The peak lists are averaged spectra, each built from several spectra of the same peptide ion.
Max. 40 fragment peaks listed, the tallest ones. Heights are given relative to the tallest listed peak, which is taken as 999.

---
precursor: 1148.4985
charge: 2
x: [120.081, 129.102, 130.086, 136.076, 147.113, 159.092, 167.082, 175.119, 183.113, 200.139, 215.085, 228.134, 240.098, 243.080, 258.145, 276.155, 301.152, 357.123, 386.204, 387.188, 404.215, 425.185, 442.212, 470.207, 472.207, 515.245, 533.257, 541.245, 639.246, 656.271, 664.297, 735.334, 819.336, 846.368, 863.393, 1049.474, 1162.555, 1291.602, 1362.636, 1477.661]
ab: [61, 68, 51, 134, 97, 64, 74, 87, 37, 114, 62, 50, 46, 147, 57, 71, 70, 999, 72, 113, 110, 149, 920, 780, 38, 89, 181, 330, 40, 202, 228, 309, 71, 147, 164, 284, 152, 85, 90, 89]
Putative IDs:
1. E(-18.01)MNIADYDAELWQAMEQEK (confidence 99%)
Cleavages seen: 17 of 18 | Protein's organism: Escherichia coli | Order not fixed by the main ion series: E1-M2
Fragment annotation: 357.12 [b3]; 442.21 [a4]; 470.21 [b4]; 541.25 [b5]; 735.33 [y6]; 1049.47 [y8]; 664.30 [y5]; 656.27 [b6]; 533.26 [y4]; 863.39 [y7]; 1162.56 [y9]; 243.08 [b2]; 846.37 [y7-NH3]; 136.08 [Y immonium]; 200.14 [int(NI-CO)]; 387.19 [y3-NH3]; 404.22 [y3]; 147.11 [y1]; 1362.64 [y11]; 515.25 [y4-H2O]; 1477.66 [y12]; 1291.60 [y10]; 386.20 [y3-H2O]; 819.34 [b7]; 276.16 [y2]; 129.10 [y1-H2O]; 159.09 [W immonium]; 215.09 [a2]; 258.15 [y2-H2O]; 130.09 [y1-NH3]; 228.13 [int(NI)]; 639.25 [b6-NH3]

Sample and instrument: The sample under study is from Escherichia coli. Fragmentation mode: HCD.